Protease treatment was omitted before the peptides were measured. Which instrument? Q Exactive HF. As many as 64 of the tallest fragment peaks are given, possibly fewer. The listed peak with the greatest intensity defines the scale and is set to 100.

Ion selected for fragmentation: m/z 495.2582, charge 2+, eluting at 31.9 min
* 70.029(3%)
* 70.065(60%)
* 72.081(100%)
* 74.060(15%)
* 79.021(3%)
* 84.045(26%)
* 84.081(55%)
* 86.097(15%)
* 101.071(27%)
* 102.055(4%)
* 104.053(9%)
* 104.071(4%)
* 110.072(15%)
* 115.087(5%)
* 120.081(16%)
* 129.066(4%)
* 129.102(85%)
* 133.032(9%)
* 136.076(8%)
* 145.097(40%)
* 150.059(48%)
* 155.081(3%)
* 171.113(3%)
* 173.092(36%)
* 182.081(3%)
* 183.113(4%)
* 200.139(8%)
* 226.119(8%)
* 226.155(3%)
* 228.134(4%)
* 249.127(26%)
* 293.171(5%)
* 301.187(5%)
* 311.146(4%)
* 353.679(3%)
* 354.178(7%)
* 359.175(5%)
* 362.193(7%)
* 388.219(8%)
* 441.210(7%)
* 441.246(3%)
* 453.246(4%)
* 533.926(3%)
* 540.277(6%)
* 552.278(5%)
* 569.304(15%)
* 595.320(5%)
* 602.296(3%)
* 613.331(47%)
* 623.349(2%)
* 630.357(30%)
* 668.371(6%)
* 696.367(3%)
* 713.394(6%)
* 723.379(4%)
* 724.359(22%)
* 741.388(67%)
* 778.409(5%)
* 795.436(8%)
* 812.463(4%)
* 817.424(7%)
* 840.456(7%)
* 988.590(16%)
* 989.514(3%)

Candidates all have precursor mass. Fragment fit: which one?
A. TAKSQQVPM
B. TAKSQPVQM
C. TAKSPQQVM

C (TAKSPQQVM). Matches among the b and y ions: 7 for A, 8 for B and 10 for C.

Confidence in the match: near certain, 99%
Fragment assignments:
m/z 70.065: immonium P
m/z 72.081: immonium V
m/z 74.060: a1
m/z 84.045: immonium Q-NH3
m/z 84.081: immonium K-NH3
m/z 101.071: immonium Q
m/z 104.053: immonium M
m/z 145.097: a2
m/z 150.059: y1
m/z 155.081: b2-H2O
m/z 173.092: b2
m/z 200.139: int AK
m/z 226.119: int PQ
m/z 228.134: int QV
m/z 249.127: y2
m/z 301.187: b3
m/z 354.178: int PQQ
m/z 359.175: y3-H2O
m/z 362.193: b7-H2O++
m/z 388.219: b4
m/z 441.210: int SPQQ
m/z 441.246: int KSPQ
m/z 453.246: int PQQV
m/z 595.320: b6-H2O
m/z 602.296: y5
m/z 613.331: b6
m/z 713.394: a7
m/z 723.379: b7-H2O
m/z 724.359: b7-NH3
m/z 741.388: b7
m/z 812.463: a8
m/z 817.424: y7
m/z 840.456: b8
m/z 989.514: p